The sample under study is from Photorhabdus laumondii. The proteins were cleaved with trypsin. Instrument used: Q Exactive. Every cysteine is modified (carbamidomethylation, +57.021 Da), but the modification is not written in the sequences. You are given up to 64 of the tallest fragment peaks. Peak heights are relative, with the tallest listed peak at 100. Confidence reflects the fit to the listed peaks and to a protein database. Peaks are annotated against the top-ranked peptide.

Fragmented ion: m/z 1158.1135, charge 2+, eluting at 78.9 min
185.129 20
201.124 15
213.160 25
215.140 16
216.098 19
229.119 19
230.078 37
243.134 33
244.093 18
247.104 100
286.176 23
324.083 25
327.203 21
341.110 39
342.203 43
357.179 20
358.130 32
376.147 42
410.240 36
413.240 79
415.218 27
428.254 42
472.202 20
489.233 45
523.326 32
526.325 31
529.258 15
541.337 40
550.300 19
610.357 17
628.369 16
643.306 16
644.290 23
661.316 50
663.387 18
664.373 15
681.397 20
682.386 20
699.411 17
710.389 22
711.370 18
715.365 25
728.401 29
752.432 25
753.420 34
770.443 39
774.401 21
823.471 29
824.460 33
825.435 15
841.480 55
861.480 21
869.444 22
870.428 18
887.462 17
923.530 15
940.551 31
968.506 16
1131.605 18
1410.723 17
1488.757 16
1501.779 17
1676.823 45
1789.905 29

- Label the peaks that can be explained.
  y(2) +NN = 247.104 | y(3) +E = 376.147 | y(4) +L = 489.233 | y(6) +TA = 661.316 | y(7) +I = 774.401 | b(2) +IV = 213.160 | b(3) +N = 327.203 | b(4) +T = 428.254 | b(5) +L = 541.337 | b(6) +S = 628.369 | b(7) +A = 699.411 | b(8) +A = 770.443 | b(9) +A = 841.480 | b(10) +V = 940.551 | y(2)-NH3 = 230.078 | y(4)-NH3 = 472.202 | y(6)-H2O = 643.306 | y(6)-NH3 = 644.290 | b(4)-H2O = 410.240 | b(5)-H2O = 523.326 | b(6)-H2O = 610.357 | b(7)-H2O = 681.397 | b(7)-NH3 = 682.386 | b(8)-H2O = 752.432 | b(8)-NH3 = 753.420 | b(9)-H2O = 823.471 | b(9)-NH3 = 824.460 | b(10)-NH3 = 923.530 | b(15)-H2O = 1410.723 | internal AL = 185.129 | internal LS = 201.124 | internal TL = 215.140 | internal NT = 216.098 | internal LE = 243.134 | internal EN = 244.093 | internal ITA = 286.176 | internal LEN = 357.179 | internal TALE = 415.218

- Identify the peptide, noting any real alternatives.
  IVNTLSAAAVNDTASLITALENN [0.99]
Looks chimeric with: DIIAILGMDELSEDDKLVVAR, 2+, precursor 1158.11. Ions: b(2) = 229.119 | b(3) = 342.203 | b(4) = 413.240 | b(5) = 526.325 | y(10) = 1131.605 | y(13) = 1488.757 | y(15) = 1676.823 | y(16) = 1789.905